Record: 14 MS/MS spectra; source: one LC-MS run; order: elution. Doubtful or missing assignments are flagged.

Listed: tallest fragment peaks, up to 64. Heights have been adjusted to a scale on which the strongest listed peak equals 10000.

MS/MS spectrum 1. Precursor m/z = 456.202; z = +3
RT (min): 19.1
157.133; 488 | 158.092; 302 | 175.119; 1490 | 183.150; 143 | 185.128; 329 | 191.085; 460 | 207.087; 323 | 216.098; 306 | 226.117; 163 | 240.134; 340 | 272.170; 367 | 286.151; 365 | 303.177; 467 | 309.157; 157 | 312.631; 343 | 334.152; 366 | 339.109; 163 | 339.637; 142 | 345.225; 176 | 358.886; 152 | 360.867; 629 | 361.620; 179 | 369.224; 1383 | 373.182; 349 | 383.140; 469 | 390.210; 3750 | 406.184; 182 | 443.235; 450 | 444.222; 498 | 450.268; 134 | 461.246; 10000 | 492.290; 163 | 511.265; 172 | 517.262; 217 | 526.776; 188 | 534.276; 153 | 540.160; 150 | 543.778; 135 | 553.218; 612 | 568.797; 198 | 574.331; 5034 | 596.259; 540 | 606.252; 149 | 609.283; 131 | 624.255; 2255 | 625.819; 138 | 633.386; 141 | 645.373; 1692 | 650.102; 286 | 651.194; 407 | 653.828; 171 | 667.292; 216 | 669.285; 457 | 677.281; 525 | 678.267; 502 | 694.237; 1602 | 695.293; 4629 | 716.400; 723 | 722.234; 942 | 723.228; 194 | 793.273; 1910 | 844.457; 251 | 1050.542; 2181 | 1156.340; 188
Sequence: SMS(ph)HQAAIASQR
Assignment confidence: 75%
Lower-ranked matches: S(ph)MSHQAAIASQR (prob. 25%)
Same sequence; the site is what is uncertain.
Ion assignments under the best match: 461.246 (y4+), 574.331 (y5+), 695.293 (b7-H3PO4+), 390.210 (y3+), 624.255 (b6-H3PO4+), 1050.542 (y10-H3PO4+), 793.273 (b7+), 645.373 (y6+), 694.237 (a6+), 175.119 (y1+), 722.234 (b6+), 716.400 (y7+), 553.218 (b5-H3PO4+), 444.222 (y4-NH3+), 157.133 (int. AI-CO), 303.177 (y2+), 191.085 (a2+), 443.235 (y4-H2O+), 651.194 (b5+), 286.151 (y2-NH3+), 373.182 (y3-NH3+), 312.631 (b6-H3PO4++), 185.128 (int. AI), 216.098 (int. SQ), 158.092 (y1-NH3+), 844.457 (y8+), 361.620 (b6++)

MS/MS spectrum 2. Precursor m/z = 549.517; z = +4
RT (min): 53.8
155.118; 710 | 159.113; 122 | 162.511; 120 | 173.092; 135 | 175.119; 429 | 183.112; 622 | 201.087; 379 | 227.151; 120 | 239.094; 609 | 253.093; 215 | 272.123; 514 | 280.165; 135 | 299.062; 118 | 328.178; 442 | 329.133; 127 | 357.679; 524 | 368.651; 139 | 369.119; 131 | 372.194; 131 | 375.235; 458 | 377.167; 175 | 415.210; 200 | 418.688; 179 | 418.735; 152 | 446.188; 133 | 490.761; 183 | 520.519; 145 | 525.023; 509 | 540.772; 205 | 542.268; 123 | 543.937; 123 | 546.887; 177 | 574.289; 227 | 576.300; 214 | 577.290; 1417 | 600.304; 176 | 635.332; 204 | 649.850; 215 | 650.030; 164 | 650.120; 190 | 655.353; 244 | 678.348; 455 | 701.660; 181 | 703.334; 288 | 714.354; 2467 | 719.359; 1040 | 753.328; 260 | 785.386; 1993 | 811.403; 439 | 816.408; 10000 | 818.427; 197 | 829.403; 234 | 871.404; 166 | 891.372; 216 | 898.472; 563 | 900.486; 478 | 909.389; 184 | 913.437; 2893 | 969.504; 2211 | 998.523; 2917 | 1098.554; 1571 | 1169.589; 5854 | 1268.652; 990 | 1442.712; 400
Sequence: KRVS(ph)SDSSVAEALAHSDSLR
Assignment confidence: 75%
Lower-ranked matches: KRVSS(ph)DSSVAEALAHSDSLR (prob. 20%)
Same sequence; the site is what is uncertain.
Ion assignments under the best match: 1169.589 (y11+), 714.354 (y6+), 969.504 (y9+), 785.386 (y7+), 1098.554 (y10+), 577.290 (y5+), 1268.652 (y12+), 898.472 (y8+), 357.679 (y6++), 272.123 (int. AEA), 525.023 (p-H3PO4++++), 375.235 (y3+), 678.348 (y13++), 328.178 (b6-H3PO4++), 175.119 (y1+), 1442.712 (y14+), 201.087 (int. AE), 753.328 (b6+), 655.353 (b6-H3PO4+), 540.772 (y10-H2O++), 415.210 (b8-H3PO4++), 909.389 (b8-H2O+), 600.304 (b12-H3PO4++), 377.167 (b6++), 368.651 (b6-NH3++), 173.092 (int. AE-CO), 227.151 (b4-H3PO4++)

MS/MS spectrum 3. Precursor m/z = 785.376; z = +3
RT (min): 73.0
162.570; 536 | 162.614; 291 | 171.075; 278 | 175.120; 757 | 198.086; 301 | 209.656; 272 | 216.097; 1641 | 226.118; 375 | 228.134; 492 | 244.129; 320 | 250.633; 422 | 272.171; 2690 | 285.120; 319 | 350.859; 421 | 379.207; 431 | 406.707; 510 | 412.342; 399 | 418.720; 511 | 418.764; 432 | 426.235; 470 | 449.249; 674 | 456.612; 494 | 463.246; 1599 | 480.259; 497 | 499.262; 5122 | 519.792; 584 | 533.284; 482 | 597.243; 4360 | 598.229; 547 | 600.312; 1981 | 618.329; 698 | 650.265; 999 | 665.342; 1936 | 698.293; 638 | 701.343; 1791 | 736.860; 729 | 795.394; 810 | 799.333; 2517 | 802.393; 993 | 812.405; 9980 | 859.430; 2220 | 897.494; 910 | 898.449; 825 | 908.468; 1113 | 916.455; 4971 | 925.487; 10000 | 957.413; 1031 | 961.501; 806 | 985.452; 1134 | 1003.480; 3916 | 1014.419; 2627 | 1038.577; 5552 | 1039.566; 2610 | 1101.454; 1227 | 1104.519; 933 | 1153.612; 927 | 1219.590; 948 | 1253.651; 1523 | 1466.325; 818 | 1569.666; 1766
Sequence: VAAHTANFLLNTSGGTTTPAS(ph)SR
Assignment confidence: 50%
Lower-ranked matches: VAAHTANFLLNTSGGTTTPASS(ph)R (prob. 50%)
Same sequence; the site is what is uncertain.
Ion assignments under the best match: 925.487 (b9+), 812.405 (b8+), 1038.577 (b10+), 499.262 (y5-H3PO4+), 916.455 (y10-H3PO4+), 597.243 (y5+), 1003.480 (y11-H3PO4+), 1014.419 (y10+), 799.333 (y7+), 859.430 (y9-H3PO4+), 600.312 (y6-H3PO4+), 665.342 (b7+), 216.097 (int. NT), 463.246 (b9++), 1253.651 (b12+), 1101.454 (y11+), 908.468 (b9-NH3+), 957.413 (y9+), 650.265 (y13-NH3++), 802.393 (y8-H3PO4+), 1104.519 (y12-H3PO4+), 897.494 (a9+), 795.394 (b8-NH3+), 175.120 (y1+), 618.329 (b12-H2O++), 698.293 (y6+), 519.792 (b10++), 406.707 (b8++), 480.259 (b5+), 228.134 (int. LN), 533.284 (b6-H2O+), 379.207 (b4+), 198.086 (int. NT-H2O)

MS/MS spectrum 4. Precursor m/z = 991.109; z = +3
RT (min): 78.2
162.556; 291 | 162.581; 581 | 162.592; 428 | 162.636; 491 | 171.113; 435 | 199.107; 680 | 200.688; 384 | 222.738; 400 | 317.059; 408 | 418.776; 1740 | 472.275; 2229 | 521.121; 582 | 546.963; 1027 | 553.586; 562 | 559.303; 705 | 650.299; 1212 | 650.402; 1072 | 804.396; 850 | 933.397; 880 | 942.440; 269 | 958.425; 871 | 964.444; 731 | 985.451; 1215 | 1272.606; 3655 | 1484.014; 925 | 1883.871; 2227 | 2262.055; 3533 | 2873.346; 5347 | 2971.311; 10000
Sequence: TPEGSAS(ph)PVQGQHGATNPELENMSPLDK
Assignment confidence: 35%
Lower-ranked matches: TPEGS(ph)ASPVQGQHGATNPELENMSPLDK (prob. 15%); T(ph)PEGSASPVQGQHGATNPELENMSPLDK (prob. 5%)
Same sequence; the site is what is uncertain.
Ion assignments under the best match: 2971.311 (p+), 1272.606 (y11+), 2262.055 (y21+), 472.275 (y4+), 985.451 (p-NH3+++), 804.396 (y7+), 559.303 (y5+), 199.107 (b2+), 171.113 (a2+)

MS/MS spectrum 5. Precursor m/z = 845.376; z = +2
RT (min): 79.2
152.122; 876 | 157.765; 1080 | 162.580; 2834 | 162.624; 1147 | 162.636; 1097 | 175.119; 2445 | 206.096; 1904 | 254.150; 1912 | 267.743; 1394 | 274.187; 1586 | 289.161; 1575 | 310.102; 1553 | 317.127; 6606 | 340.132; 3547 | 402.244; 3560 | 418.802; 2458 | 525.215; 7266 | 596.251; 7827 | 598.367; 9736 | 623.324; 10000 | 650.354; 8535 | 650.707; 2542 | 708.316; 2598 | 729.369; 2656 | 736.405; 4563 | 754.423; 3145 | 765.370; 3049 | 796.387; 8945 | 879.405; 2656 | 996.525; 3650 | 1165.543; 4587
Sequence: (pyro)-QPMGQANQSS(ph)PVLNR
Assignment confidence: 95%
Ion assignments: 598.367 (y5+), 796.387 (p-H3PO4++), 596.251 (b6+), 525.215 (b5+), 317.127 (int. MGQ), 1165.543 (y10+), 996.525 (y9-H3PO4+), 402.244 (y3+), 340.132 (b3+), 754.423 (y7-H3PO4+), 765.370 (y6+), 175.119 (y1+), 289.161 (y2+)

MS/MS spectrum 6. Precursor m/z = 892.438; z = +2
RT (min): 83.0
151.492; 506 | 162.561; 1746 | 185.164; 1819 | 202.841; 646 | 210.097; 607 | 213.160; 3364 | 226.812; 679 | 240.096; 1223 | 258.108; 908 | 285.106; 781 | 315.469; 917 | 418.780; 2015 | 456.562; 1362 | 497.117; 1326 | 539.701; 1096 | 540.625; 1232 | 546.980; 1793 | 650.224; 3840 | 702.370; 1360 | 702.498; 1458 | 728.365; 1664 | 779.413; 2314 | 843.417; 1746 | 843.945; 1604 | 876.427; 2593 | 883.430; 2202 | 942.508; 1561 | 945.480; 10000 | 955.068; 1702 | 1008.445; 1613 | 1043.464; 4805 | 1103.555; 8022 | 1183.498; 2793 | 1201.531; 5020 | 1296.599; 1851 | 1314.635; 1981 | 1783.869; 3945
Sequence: VIEQLGTPS(ph)PEFMKK
Assignment confidence: 90%
Ion assignments: 945.480 (y8-H3PO4+), 1103.555 (y10-H3PO4+), 1201.531 (y10+), 1043.464 (y8+), 1783.869 (p+), 213.160 (b2+), 779.413 (y6+), 883.430 (p-H2O++), 1296.599 (y11-H2O+), 185.164 (a2+), 240.096 (int. EQ-H2O), 258.108 (int. EQ)

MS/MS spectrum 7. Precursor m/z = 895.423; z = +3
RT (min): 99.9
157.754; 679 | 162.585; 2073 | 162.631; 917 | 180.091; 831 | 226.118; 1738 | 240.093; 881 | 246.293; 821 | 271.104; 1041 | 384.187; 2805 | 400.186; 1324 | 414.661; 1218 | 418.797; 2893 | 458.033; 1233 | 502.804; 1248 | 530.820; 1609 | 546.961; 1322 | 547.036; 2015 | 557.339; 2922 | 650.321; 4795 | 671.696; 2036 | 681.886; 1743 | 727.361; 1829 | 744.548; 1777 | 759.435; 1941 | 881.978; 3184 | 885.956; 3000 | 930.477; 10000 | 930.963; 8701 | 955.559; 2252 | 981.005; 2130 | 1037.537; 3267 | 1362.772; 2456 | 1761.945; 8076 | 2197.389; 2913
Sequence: S(ph)NSLELTPSNTPQLS(ph)PVTTPANKK
Assignment confidence: 55%
Lower-ranked matches: SNS(ph)LELTPSNTPQLS(ph)PVTTPANKK (prob. 30%)
Same sequence; the site is what is uncertain.
Ion assignments under the best match: 930.477 (y17++), 1761.945 (y17-H3PO4+), 1037.537 (y19++), 557.339 (y5+), 384.187 (b4-H3PO4+), 1362.772 (y13-H3PO4+), 955.559 (y9+), 981.005 (y18++), 759.435 (y7+), 727.361 (b7-H3PO4+), 681.886 (y13-H3PO4++), 226.118 (int. PQ), 400.186 (int. TPSN), 271.104 (b3-H3PO4+)

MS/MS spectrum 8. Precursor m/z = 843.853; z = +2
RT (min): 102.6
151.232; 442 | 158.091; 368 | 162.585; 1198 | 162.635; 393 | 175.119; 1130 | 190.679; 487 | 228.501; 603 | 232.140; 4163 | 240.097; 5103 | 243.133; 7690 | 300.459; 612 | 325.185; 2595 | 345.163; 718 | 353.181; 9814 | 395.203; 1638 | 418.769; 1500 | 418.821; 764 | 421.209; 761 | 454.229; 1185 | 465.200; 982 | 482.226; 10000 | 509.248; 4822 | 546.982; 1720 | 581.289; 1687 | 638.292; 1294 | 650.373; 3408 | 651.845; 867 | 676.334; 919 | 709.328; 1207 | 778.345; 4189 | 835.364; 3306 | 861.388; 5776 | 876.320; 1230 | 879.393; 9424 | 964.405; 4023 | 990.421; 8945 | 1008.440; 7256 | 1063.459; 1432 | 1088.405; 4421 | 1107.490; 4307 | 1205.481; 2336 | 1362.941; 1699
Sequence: (pyro)-QQLEVETS(ph)AENYGR
Assignment confidence: 99%
Ion assignments: 482.226 (b4+), 353.181 (b3+), 879.393 (y8-H3PO4+), 243.133 (int. LE), 1008.440 (y9-H3PO4+), 240.097 (b2+), 509.248 (y4+), 1088.405 (y9-H2O+), 1107.490 (y10-H3PO4+), 778.345 (y7-H3PO4+), 232.140 (y2+), 325.185 (a3+), 1205.481 (y10+), 581.289 (b5+), 395.203 (y3+), 638.292 (y5+), 876.320 (y7+), 709.328 (y6+), 454.229 (a4+), 175.119 (y1+), 465.200 (b4-NH3+), 158.091 (y1-NH3+)

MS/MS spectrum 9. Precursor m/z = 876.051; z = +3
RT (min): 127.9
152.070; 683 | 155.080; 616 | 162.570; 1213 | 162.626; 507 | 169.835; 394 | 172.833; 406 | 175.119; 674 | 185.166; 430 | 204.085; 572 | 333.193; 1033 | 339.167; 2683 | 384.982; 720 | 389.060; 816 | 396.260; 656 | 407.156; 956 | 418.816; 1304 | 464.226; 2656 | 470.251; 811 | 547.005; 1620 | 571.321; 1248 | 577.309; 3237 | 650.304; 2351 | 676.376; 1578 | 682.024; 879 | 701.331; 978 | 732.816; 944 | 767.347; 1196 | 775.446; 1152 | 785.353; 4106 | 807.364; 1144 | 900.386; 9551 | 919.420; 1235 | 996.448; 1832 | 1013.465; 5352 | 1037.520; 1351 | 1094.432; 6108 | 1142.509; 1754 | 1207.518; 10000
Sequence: (pyro)-QNLMTS(ph)REALYNELDAEDHWK
Assignment confidence: 60%
Lower-ranked matches: (pyro)-QNLMT(ph)SREALYNELDAEDHWK (prob. 30%)
Same sequence; the site is what is uncertain.
Ion assignments under the best match: 1207.518 (b10+), 900.386 (y7+), 1094.432 (b9+), 1013.465 (y8+), 785.353 (y6+), 339.167 (b3+), 996.448 (b9-H3PO4+), 1142.509 (y9+), 767.347 (y6-H2O+), 333.193 (y2+), 407.156 (int. YNE), 470.251 (y3+)

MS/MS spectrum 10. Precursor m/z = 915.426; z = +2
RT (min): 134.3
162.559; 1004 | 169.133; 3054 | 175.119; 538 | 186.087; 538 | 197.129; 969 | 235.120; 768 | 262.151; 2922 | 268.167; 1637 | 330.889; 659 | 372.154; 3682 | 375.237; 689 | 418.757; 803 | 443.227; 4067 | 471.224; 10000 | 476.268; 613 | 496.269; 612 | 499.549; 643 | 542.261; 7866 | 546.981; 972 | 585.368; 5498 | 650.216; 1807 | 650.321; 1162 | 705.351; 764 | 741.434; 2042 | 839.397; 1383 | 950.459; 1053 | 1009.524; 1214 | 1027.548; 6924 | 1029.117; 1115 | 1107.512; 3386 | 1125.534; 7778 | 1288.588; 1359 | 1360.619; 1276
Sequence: (pyro)-QYPVAYGTQSS(ph)PILSR
Assignment confidence: 85%
Lower-ranked matches: (pyro)-QYPVAYGTQS(ph)SPILSR (prob. 15%)
Same sequence; the site is what is uncertain.
Ion assignments under the best match: 471.224 (b4+), 542.261 (b5+), 1125.534 (y10+), 1027.548 (y10-H3PO4+), 585.368 (y5+), 443.227 (a4+), 372.154 (b3+), 1107.512 (y10-H2O+), 169.133 (int. PV-CO), 262.151 (y2+), 741.434 (y7-H3PO4+), 268.167 (int. PVA), 839.397 (y7+), 1288.588 (y11+), 197.129 (int. PV), 375.237 (y3+), 175.119 (y1+)

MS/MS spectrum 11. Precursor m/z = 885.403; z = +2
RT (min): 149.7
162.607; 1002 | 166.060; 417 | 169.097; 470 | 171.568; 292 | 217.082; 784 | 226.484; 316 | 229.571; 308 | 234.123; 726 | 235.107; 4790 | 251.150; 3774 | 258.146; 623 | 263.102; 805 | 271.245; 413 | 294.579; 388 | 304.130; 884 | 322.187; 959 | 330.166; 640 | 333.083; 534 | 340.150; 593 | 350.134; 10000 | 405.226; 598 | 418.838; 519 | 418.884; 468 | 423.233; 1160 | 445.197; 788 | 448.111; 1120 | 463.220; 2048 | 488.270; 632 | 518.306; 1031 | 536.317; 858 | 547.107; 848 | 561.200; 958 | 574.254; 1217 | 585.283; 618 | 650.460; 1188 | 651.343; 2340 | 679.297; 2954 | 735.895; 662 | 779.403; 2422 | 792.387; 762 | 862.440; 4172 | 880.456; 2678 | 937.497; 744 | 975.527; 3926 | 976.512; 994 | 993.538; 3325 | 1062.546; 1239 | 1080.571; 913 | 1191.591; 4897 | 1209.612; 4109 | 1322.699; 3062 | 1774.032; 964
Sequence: GDC(cam)DLETC(cam)RLFIDR
Assignment confidence: 90%
Ion assignments: 1191.591 (y9-H2O+), 1209.612 (y9+), 1322.699 (y10+), 1062.546 (y8-H2O+), 448.111 (b4+), 561.200 (b5+), 1080.571 (y8+), 333.083 (b3+)

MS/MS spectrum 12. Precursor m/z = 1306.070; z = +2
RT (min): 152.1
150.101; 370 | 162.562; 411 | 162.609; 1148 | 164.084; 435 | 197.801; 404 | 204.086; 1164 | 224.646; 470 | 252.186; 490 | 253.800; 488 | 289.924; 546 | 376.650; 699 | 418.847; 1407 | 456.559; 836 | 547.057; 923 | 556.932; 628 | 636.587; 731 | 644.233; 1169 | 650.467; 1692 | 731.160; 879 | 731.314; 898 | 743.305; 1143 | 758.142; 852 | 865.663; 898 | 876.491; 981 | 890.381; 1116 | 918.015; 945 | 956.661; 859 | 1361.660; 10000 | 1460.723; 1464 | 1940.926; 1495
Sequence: VGS(ph)EEC(cam)VFYVPDDASPGALEYVK
Assignment confidence: 90%
Ion assignments: 1361.660 (y13+), 1460.723 (y14+), 644.233 (b6-H3PO4+), 743.305 (b7-H3PO4+), 890.381 (b8-H3PO4+), 876.491 (y8+)

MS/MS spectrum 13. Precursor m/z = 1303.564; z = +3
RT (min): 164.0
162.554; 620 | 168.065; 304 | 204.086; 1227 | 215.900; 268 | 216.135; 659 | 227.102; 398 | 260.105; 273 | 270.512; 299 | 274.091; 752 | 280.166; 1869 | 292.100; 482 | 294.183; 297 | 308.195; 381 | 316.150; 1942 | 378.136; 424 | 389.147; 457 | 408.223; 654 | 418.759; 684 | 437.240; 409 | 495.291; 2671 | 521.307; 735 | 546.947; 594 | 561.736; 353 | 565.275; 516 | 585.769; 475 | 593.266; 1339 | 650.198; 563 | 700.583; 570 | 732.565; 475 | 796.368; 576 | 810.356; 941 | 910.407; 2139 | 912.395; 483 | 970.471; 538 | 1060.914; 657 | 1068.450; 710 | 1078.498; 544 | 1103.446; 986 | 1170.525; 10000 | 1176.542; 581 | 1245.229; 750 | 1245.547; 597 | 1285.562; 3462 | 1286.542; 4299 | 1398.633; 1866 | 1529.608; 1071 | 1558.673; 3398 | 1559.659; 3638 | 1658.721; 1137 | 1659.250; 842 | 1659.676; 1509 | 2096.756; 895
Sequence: SKS(ph)PLPPLEEEDEEFDDTLVC(cam)LDPYNC(cam)DLNFK
Assignment confidence: 85%
Ion assignments: 1170.525 (y9+), 1285.562 (y10+), 1558.673 (y12+), 495.291 (b5-H3PO4+), 910.407 (y7+), 1398.633 (y11+), 593.266 (b5+), 1658.721 (y27++), 521.307 (y4+), 216.135 (b2+), 408.223 (y3+), 1245.547 (y20-NH3++), 796.368 (y6+), 565.275 (a5+), 585.769 (y9++), 389.147 (int. C(cam)LD), 437.240 (int. PPLE), 308.195 (int. PLP), 294.183 (y2+), 260.105 (int. VC(cam))

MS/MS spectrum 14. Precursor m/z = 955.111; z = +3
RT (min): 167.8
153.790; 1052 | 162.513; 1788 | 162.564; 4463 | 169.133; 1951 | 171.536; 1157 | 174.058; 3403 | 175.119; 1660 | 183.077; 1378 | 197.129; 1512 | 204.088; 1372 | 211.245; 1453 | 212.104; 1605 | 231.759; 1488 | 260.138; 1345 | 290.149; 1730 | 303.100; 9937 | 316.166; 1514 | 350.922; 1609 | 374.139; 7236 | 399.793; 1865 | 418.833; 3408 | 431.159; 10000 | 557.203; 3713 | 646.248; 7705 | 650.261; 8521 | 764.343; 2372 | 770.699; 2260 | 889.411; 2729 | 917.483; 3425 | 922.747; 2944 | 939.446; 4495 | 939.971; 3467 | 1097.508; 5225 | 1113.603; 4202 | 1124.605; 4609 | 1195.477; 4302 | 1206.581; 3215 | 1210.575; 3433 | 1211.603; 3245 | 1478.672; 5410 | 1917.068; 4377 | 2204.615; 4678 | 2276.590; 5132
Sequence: (ac)-MEAGSGAAAVVGSAALGLLGAT(ph)GSHDISDR
Assignment confidence: 35%
Lower-ranked matches: (ac)-MEAGSGAAAVVGSAALGLLGATGS(ph)HDISDR (prob. 25%); (ac)-MEAGSGAAAVVGSAALGLLGATGSHDIS(ph)DR (prob. 25%)
Same sequence; the site is what is uncertain.
Ion assignments under the best match: 431.159 (b4+), 303.100 (b2+), 646.248 (b7+), 374.139 (b3+), 1478.672 (y14+), 1097.508 (y11-H3PO4+), 1124.605 (y25-H3PO4++), 939.446 (y19++), 1195.477 (y11+), 557.203 (b6-H2O+), 939.971 (y20-H3PO4++), 1210.575 (y12-H3PO4+), 174.058 (b1+), 290.149 (y2+), 175.119 (y1+)

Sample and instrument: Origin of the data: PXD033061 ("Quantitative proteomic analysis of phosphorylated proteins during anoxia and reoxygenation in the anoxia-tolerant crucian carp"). The sample was taken from Carassius carassius. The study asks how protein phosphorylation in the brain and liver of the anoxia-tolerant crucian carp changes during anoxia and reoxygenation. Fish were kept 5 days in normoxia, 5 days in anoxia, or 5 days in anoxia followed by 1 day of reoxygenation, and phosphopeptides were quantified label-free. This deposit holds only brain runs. Sample details: material: brain; extract: phosphopeptides (TiO2 enrichment). Protease used: trypsin. Instrument | Q Exactive.